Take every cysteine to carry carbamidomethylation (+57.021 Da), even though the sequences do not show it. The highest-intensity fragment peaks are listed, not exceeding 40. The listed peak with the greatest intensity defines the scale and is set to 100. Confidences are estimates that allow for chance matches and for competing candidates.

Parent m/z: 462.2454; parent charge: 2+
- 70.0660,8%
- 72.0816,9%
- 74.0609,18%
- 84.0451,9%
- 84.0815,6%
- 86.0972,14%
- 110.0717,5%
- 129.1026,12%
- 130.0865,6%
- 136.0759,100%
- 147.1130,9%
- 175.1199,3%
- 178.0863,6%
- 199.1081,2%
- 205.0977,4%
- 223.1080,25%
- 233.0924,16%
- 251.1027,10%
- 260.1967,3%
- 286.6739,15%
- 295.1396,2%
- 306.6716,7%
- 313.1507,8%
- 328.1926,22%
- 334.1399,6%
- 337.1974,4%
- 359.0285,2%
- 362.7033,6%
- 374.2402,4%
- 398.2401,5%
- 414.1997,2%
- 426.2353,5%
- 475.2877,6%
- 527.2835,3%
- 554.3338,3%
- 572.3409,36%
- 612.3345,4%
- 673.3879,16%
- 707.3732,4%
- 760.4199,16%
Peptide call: YSTPTNIK
Certainty: confident
Not ruled out: none close
Mods: none | Theoretical neutral mass: 922.4760 Da | Precursor mass error: +0.3 ppm | From protein: glycerophosphodiester phosphodiesterase (glpQ, A0A6L9JQF9) | Location: 284-291 | Organism: Photorhabdus laumondii | Observed mass: 922.476 Da
Fragment assignments: 136.0759 = Imm-Y; 572.3409 = y5; 223.1080 = a2; 328.1926 = y6-H2O 2+; 74.0609 = Imm-T; 233.0924 = b2-H2O; 760.4199 = y7; 673.3879 = y6; 286.6739 = y5 2+; 86.0972 = Imm-L/I; 129.1026 = y1-H2O; 251.1027 = b2; 147.1130 = y1; 313.1507 = int. PTN; 70.0660 = Imm-P; 84.0815 = Imm-K-NH3; 334.1399 = b3-H2O; 475.2877 = y4; 130.0865 = y1-NH3; 426.2353 = int. PTNI; 337.1974 = y6 2+; 374.2402 = y3; 260.1967 = y2; 554.3338 = y5-H2O; 414.1997 = int. TPTN; 199.1081 = int. TP; 295.1396 = int. PTN-H2O

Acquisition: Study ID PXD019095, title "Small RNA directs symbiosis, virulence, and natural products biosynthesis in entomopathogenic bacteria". The sample was prepared from Photorhabdus laumondii. Peptides were generated by digestion with trypsin. Measured on Q Exactive.